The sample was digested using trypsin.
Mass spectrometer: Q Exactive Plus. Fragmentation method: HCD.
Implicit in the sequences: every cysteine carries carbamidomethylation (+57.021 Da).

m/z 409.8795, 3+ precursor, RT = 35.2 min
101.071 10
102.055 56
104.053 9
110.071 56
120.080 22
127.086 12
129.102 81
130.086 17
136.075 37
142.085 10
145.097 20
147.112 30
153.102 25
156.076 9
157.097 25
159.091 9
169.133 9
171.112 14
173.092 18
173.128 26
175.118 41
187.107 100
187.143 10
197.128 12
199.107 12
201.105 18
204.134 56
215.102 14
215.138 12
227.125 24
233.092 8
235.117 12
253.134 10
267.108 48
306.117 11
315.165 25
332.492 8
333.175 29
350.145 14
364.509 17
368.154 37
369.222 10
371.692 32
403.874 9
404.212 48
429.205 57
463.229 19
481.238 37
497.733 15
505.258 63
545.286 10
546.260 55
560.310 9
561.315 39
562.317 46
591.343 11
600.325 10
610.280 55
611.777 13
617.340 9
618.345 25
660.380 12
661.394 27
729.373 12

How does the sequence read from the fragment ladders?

Precursor: m/z 409.8795; charge: 3+; neutral mass: 1226.617 Da.

Starting from water plus a proton (19.018), the y series reads from the C-terminus:
y1 147.112: +128.094 = K
y2 204.134: +57.022 = G
y3 333.175: +129.041 = E
y4 404.212: +71.037 = A
y5 505.258: +101.046 = T
y6 618.345: +113.087 = L/I
Spacing between the final y ion and MH+: 609.28 = an unassigned stretch

b series, N-terminal end first, starting from the mass of a proton (1.007):
b2 267.108: +266.101 = a mass that would fit E + H
b3 368.154: +101.046 = T
b4 481.238: +113.084 = L/I
b5 610.280: +129.042 = E

The steps fix {266.101}TLELTAEGK, where a mass stands for residues that they leave open. Read L as L or I.

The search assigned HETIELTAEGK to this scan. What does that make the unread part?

The gap of 266.101 is HE, calculated 266.102.
The whole peptide comes to 1226.614 Da, against 1226.617 measured.

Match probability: 99%
Ions assigned: 187.107 is y2-NH3; 129.102 is y1-H2O; 505.258 is y5; 204.134 is y2; 102.055 is imm. E; 110.071 is imm. H; 610.280 is b5; 267.108 is b2; 404.212 is y4; 368.154 is b3; 481.238 is b4; 147.112 is y1; 333.175 is y3; 618.345 is y6; 315.165 is y3-H2O; 145.097 is internal-TA-CO; 463.229 is b4-H2O; 173.092 is internal-TA; 130.086 is y1-NH3; 350.145 is b3-H2O; 215.138 is internal-TI; 729.373 is y7-H2O; 197.128 is internal-TI-H2O; 187.143 is internal-TI-CO; 253.134 is y5(2+); 403.874 is precursor-H2O(3+)